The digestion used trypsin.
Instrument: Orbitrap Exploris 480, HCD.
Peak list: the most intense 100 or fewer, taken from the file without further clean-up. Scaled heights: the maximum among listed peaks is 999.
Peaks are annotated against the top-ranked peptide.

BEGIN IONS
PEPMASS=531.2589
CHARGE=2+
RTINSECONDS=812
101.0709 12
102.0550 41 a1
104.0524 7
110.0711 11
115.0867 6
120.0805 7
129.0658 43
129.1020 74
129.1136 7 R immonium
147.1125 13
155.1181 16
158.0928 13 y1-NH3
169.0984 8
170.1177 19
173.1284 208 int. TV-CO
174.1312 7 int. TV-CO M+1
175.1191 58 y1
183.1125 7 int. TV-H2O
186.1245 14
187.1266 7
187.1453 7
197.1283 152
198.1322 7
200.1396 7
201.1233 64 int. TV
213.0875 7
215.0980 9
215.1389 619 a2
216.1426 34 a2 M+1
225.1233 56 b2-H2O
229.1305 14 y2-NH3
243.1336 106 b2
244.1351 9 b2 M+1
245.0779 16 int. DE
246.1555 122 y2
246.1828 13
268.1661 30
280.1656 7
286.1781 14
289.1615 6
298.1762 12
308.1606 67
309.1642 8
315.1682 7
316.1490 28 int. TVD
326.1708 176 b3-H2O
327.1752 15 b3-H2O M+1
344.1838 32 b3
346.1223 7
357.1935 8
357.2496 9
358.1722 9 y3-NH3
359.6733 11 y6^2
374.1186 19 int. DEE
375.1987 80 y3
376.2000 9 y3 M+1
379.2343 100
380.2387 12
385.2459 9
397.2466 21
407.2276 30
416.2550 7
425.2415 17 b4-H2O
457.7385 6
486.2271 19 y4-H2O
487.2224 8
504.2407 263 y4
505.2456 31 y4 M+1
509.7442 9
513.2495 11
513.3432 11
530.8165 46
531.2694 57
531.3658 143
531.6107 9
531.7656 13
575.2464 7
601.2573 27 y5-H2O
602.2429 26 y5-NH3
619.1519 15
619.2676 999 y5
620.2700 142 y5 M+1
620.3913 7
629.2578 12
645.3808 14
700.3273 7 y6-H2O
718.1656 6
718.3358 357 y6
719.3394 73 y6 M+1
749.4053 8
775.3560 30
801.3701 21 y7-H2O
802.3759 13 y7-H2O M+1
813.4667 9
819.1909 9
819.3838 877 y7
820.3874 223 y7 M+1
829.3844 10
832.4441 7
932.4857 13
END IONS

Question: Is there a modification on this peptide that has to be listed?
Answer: Nope.

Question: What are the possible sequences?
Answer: EITVDEEAR
Probability correct: 0.99
Next best: n/a

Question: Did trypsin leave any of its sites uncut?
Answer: The peptide contains none.

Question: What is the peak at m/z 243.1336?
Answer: m/z 243.1336 is due to b2, that is, the first 2 residues (EI), charge 1+.

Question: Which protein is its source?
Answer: Transcription termination/antitermination protein NusA (nusA, B2UQQ4), residues 299 to 307.